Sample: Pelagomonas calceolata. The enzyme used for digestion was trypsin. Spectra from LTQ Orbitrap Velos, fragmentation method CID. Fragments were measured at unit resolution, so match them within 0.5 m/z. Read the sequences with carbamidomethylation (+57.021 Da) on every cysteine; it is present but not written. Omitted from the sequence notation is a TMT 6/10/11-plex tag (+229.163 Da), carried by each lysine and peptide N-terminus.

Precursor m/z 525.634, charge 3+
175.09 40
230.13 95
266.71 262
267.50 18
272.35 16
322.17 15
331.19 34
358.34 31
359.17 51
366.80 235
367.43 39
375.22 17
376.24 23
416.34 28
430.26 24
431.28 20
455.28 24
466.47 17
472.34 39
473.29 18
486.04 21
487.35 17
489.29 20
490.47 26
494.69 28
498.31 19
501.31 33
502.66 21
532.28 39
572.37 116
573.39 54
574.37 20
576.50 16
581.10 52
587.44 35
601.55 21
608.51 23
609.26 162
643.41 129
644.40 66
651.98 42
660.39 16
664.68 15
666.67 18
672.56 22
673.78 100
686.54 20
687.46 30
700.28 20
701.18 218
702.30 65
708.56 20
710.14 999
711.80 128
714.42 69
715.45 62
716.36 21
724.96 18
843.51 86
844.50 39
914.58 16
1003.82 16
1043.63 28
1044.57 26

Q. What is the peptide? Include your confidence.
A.
#1 EAAAAAEAEKR | almost certain, 99%

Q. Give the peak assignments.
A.
y1: 175.09
y2++: 266.71
y4++: 366.80
y10++: 609.26
b1: 359.17
b2: 430.26
b3: 501.31
b4: 572.37
b5: 643.41
b7: 843.51
b9: 1043.63
b10++: 701.18

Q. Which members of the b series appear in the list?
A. b1, b2, b3, b4, b5, b7, b9 and b10.